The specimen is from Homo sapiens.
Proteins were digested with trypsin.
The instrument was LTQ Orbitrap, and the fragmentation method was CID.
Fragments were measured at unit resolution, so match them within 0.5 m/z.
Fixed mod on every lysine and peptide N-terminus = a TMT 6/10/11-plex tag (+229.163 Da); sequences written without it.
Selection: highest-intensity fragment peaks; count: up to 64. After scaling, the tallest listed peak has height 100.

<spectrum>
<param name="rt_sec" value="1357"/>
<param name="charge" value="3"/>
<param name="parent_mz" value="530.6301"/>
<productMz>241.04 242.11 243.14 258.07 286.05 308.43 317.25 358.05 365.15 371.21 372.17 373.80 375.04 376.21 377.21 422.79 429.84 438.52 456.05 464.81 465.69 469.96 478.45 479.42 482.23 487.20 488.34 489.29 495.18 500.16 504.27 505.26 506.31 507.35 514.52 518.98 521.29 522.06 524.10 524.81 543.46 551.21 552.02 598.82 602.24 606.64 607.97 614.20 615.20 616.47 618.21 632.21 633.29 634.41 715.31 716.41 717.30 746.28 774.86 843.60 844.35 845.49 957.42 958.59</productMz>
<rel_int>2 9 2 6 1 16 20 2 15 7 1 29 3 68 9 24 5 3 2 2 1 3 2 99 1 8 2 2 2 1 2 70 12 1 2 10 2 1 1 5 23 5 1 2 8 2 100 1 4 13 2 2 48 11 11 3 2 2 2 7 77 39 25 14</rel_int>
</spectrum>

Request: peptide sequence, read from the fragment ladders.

The precursor is at m/z 530.6301, its charge is 3+, and its neutral mass is 1588.868 Da.

y series | from C-terminus | start H2O + H+ (19.018):
y1 376.21: +357.19 = K(+229.16)
y2 505.26: +129.05 = E
y3 633.29: +128.03 = Q
y4 746.28: +112.99 = L/I
Remainder from the last y ion to MH+: 843.60 = a gap, not read here

Reading the b ions from the N-terminus, with a proton (1.007) as the start:
b ion 602.24: +601.23 = possibly W + W, after taking off the terminal +229.16
b ion 715.31: +113.07 = L/I
b ion 844.35: +129.04 = E
b ion 957.42: +113.07 = L/I
Interval from the last b ion to the full peptide (MH+ less H2O): 614.45 = a gap, not read here

What the steps support is <601.23>LELQEK; they leave the rest open. Any L could be I.

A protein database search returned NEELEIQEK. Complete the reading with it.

601.23: (tmt)-NEE, 601.291 by calculation
Calculated mass 1588.871 Da; observed 1588.868 Da.

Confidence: 0.99
Peak annotations: y1 (376.21) | y2 (505.26) | y3 (633.29) | y3^2 (317.25) | y4 (746.28) | y4^2 (373.80) | b3 (602.24) | b4 (715.31) | b5 (844.35) | b5^2 (422.79) | b6 (957.42) | b6^2 (479.42) | b7^2 (543.46) | b8^2 (607.97) | y2-H2O (487.20) | y4-NH3^2 or y4-H2O^2 (365.15) | y1 isotope (377.21) | y2-H2O isotope (488.34) | y2 isotope (506.31) | y3 isotope (634.41) | b4 isotope (716.41) | b5 isotope (845.49) | b6 isotope (958.59)